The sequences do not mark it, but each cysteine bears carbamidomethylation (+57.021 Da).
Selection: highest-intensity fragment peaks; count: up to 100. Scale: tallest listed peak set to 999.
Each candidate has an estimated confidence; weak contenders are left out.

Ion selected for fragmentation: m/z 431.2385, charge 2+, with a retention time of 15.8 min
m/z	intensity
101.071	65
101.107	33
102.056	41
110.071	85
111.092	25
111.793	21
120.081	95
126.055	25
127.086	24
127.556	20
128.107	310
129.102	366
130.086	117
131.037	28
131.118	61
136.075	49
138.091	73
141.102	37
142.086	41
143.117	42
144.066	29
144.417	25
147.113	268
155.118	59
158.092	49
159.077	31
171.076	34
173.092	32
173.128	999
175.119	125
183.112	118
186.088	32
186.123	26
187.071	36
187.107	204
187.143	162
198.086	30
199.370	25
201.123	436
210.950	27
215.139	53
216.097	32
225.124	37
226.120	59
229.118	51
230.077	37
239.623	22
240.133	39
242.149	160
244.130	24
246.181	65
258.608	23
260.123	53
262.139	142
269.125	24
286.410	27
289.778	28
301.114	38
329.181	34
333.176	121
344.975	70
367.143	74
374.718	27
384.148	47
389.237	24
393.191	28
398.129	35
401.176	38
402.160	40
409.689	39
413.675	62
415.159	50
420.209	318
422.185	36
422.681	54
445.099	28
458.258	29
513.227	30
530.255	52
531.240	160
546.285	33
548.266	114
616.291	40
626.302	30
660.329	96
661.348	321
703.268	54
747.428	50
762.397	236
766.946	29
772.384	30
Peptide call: VTLQSADK
Conf.: 99%
Competing matches: none
Chemical formula: C36H64N10O14
Calculated monoisotopic mass: 860.4603 Da
Precursor mass error: +2.4 ppm
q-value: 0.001
Observed mass: 860.462 Da
Assigned peaks: 147.113 [y1], 262.139 [y2], 333.176 [y3], 420.209 [y4], 548.266 [y5], 661.348 [y6], 762.397 [y7], 201.123 [b2], 129.102 [y1-H2O], 130.086 [y1-NH3], 244.130 [y2-H2O], 530.255 [y5-H2O], 531.240 [y5-NH3], 183.112 [b2-H2O], 173.128 [a2], 159.077 [int SA], 187.071 [int AD], 187.143 [int TL-CO], 198.086 [int QS-H2O], 215.139 [int TL], 216.097 [int QS], 242.149 [int LQ], 329.181 [int LQS], 402.160 [int QSAD], 101.071 [immonium Q], 101.107 [immonium K]

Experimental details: Proteins were proteolysed with trypsin. Instrument: Q Exactive (fragmentation by HCD).